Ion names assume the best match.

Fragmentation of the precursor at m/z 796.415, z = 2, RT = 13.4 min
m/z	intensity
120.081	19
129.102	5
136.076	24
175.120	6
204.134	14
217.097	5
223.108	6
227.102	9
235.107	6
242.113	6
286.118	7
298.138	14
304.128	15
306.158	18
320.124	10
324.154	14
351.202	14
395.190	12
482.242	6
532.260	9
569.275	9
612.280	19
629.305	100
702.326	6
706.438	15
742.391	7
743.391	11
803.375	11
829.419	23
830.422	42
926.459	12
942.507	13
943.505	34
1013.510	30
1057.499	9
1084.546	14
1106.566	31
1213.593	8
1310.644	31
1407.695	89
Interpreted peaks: 204.134 = y2 +GK, 351.202 = y3 +F, 482.242 = y4 +M, 702.326 = y6 +GY, 803.375 = y7 +T, 1013.510 = y9 +PI, 1084.546 = y10 +A, 1213.593 = y11 +E, 1310.644 = y12 +P, 1407.695 = y13 +P, 129.102 = y1-H2O, 298.138 = internal PEA, 324.154 = internal PPE, 395.190 = internal APPE, 120.081 = immonium F, 136.076 = immonium Y
Interpretation: IAPPEAPITGYMFGK (99%)
Modified residues: none
Elemental formula: C75H114N16O20S
Monoisotopic mass: 1590.8116 Da
Explained intensity: 43%
Cleavages seen: 10 of 14
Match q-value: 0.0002
Measured neutral mass: 1590.815 Da

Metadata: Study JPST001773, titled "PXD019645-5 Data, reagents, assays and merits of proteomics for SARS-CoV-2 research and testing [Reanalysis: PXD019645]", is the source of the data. The digesting enzyme was trypsin. Instrument used: Orbitrap Fusion Lumos.